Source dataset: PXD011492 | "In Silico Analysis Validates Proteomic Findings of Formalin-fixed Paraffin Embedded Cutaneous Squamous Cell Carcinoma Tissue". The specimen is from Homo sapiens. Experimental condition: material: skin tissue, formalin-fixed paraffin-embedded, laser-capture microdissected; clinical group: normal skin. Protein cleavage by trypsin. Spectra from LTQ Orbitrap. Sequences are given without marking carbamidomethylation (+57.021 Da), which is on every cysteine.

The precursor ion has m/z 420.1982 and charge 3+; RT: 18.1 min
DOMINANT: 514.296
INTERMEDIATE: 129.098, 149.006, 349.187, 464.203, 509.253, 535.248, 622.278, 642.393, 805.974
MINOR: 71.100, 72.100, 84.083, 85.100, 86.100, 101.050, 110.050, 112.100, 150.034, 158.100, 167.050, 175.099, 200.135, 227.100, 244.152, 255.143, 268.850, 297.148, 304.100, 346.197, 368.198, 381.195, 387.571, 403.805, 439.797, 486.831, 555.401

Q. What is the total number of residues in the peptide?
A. 11 residues long.

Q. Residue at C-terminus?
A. Arginine (R)

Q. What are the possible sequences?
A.
#1 SRHQQSADSSR - near certain, 99%

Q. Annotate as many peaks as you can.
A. y3 349.187; y3++ 175.099; y4 464.203; y5 535.248; y6 622.278; b3 381.195; b4 509.253

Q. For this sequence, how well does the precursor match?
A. Theoretical m/z 420.2010; mass error -6.5 ppm.

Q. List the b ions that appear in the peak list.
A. b3 and b4.

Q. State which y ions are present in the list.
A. y3, y4, y5 and y6.

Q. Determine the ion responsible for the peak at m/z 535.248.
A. The peak at m/z 535.248 is assigned to y5, which represents the last 5 residues (ADSSR), charge 1+.